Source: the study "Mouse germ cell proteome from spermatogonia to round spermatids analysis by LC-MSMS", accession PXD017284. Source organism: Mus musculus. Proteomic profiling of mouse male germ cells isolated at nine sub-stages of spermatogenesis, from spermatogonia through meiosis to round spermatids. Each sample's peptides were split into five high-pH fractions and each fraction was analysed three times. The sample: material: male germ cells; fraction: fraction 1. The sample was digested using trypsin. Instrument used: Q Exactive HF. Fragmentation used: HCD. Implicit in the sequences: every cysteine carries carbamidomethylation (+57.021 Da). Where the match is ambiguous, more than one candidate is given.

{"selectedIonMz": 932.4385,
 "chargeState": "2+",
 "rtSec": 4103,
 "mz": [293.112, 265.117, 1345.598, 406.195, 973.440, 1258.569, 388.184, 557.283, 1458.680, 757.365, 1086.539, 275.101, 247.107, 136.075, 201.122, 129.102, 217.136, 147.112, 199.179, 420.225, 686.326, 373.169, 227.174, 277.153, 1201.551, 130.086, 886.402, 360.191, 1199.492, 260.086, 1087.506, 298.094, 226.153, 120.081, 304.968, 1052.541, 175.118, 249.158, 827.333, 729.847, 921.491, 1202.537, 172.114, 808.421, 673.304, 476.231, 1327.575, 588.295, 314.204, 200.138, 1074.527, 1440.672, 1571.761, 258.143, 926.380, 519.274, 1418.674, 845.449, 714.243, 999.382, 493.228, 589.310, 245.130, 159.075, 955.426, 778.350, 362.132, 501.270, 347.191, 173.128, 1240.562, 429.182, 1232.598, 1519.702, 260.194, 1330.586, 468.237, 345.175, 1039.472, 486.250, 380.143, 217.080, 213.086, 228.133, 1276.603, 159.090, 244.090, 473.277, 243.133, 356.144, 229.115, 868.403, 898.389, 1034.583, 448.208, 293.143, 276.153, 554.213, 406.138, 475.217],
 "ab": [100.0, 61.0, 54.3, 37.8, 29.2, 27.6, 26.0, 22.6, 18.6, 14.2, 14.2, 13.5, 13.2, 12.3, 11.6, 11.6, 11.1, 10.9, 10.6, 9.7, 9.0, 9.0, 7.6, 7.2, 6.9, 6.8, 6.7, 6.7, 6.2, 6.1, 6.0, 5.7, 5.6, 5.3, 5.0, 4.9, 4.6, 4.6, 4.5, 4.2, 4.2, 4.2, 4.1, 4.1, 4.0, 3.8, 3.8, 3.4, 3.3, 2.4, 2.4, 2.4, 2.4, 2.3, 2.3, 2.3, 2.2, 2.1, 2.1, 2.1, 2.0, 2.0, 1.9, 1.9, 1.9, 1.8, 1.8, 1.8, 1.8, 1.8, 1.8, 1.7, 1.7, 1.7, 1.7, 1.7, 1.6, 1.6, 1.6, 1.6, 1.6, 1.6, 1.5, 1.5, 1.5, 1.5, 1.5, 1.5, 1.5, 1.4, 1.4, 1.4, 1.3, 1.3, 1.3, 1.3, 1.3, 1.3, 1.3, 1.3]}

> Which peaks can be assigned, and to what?
147.112 = y1; 260.194 = y2; 420.225 = y3; 557.283 = y4; 686.326 = y5; 757.365 = y6; 886.402 = y7; 973.440 = y8; 1201.551 = y10; 1258.569 = y11; 1345.598 = y12; 673.304 = y12^2; 1458.680 = y13; 729.847 = y13^2; 1571.761 = y14; 293.112 = b2; 406.195 = b3; 519.274 = b4; 778.350 = b7; 129.102 = y1-H2O; 130.086 = y1-NH3; 868.403 = y7-H2O; 955.426 = y8-H2O; 1240.562 = y11-H2O; 1327.575 = y12-H2O; 1440.672 = y13-H2O; 275.101 = b2-H2O; 388.184 = b3-H2O; 501.270 = b4-H2O; 588.295 = b5-H2O; 265.117 = a2; 173.128 = internal LS-CO; 199.179 = internal LL-CO; 201.122 = internal LS; 217.080 = internal SE; 227.174 = internal LL; 229.115 = internal DI; 249.158 = internal YL-CO; 258.143 = internal LSG; 260.086 = internal SGD; 277.153 = internal YL; 298.094 = internal HC; 314.204 = internal LLS; 373.169 = internal LSGD; 136.075 = imm Y

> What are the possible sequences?
  EYLLSGDISEAEHCLK	very strong